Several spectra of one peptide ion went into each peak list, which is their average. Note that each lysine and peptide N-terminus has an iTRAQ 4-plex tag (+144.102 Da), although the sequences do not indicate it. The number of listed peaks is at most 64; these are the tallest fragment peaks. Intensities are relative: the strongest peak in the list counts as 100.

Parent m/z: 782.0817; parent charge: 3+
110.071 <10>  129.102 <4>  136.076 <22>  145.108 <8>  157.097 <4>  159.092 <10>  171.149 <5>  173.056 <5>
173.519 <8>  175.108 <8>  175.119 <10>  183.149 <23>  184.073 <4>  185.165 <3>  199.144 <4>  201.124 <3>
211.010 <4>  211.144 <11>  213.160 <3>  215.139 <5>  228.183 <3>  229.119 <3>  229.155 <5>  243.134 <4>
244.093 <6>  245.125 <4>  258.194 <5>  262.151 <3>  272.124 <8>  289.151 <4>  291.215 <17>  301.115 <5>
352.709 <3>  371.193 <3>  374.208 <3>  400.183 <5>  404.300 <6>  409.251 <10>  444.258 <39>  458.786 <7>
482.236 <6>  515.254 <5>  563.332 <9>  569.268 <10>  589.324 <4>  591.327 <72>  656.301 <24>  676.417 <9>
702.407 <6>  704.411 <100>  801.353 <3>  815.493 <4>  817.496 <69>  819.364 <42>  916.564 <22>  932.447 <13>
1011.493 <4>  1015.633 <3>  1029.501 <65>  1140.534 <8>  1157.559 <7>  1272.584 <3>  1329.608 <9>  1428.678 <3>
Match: IADFIIVVGDQPIYSSGYSR (0.99)
Modifications: only the fixed ones | Chemical formula: C105[13C]3H166N25[15N]O32 | Theoretical neutral mass: 2343.2232 Da | Organism: Plasmodium falciparum
Matched peaks: 175.12 [y1], 262.15 [y2], 482.24 [y4], 569.27 [y5], 656.30 [y6], 819.36 [y7], 932.45 [y8], 1029.50 [y9], 515.25 [y9++], 1157.56 [y10], 1272.58 [y11], 1329.61 [y12], 1428.68 [y13], 258.19 [b1], 444.26 [b3], 591.33 [b4], 704.41 [b5], 817.50 [b6], 916.56 [b7], 1015.63 [b8], 245.13 [y2-NH3], 801.35 [y7-H2O], 1011.49 [y9-H2O], 1140.53 [y10-NH3], 563.33 [a4], 676.42 [a5], 129.10 [int. VG-CO], 157.10 [int. VG], 171.15 [int. VV-CO], 173.06 [int. GD], 183.15 [int. PI-CO], 185.17 [int. IV-CO], 199.14 [int. VV], 211.14 [int. PI], 213.16 [int. IV], 244.09 [int. DQ], 272.12 [int. VGD], 301.12 [int. GDQ], 371.19 [int. VVGD], 374.21 [int. PIY], 400.18 [int. VGDQ], 136.08 [Y immonium], 145.11 [whole tag]

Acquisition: Sample origin: Plasmodium falciparum. Fragmentation mode: HCD.